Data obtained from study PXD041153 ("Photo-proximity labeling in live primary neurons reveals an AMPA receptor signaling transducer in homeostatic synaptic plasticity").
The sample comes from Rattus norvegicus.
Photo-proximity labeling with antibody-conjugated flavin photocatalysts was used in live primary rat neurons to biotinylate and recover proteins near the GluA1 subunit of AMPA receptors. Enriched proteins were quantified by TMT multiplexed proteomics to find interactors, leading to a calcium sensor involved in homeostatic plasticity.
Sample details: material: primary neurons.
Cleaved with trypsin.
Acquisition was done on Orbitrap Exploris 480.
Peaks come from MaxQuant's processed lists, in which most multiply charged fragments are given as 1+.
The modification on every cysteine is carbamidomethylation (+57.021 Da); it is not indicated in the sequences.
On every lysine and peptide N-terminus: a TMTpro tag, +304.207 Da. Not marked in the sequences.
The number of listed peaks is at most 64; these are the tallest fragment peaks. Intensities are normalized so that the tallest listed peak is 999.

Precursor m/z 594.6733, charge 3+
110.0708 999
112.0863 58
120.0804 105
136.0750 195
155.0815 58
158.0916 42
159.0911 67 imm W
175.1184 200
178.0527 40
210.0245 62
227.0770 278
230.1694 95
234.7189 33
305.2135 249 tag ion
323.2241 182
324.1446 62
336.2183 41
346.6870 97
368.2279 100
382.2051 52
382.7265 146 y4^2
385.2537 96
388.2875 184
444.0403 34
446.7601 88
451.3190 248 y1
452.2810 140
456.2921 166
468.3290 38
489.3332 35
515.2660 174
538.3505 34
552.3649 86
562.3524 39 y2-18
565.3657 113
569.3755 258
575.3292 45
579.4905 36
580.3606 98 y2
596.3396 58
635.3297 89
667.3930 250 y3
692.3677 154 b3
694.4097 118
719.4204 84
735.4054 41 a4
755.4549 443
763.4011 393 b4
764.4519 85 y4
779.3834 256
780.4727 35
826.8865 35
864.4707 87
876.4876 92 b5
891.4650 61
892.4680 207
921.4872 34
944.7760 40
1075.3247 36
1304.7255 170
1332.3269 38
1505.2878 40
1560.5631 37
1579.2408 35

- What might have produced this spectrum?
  {"SWNALAAPSEK": "very strong, 99%"}

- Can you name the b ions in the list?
  b3, b4 and b5.